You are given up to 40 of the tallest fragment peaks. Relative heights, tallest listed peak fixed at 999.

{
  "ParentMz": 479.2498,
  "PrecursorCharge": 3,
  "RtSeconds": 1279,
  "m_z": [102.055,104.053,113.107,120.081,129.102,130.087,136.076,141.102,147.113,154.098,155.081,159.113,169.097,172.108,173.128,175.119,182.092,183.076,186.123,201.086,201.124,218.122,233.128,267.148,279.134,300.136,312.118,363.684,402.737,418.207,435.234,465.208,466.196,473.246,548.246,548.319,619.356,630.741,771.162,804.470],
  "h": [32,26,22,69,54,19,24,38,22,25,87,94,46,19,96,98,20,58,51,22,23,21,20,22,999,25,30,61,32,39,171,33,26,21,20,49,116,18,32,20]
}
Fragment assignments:
y1 +R	175.12
y3 +PY	435.23
y3^2	218.12
y4 +L	548.32
y5 +A	619.36
y6 +K[Carbamidomethyl]	804.47
y6^2	402.74
y3-NH3	418.21
b2-H2O	182.09
b2-NH3	183.08
b3-NH3	312.12
a2	172.11
precursor-H2O^3	473.25
immonium E	102.06
immonium M	104.05
immonium Y	136.08
Proposed peptides: {"QAEATMK[Carbamidomethyl]ALPYR": "40%"}
Neutral mass: 1434.728 Da

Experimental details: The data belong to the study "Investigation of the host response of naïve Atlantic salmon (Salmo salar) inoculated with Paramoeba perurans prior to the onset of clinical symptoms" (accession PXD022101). The sample under study is from Salmo salar. Sample details: material: blood serum. The peptides result from digestion with trypsin. Fragmentation: HCD; instrument: Q Exactive.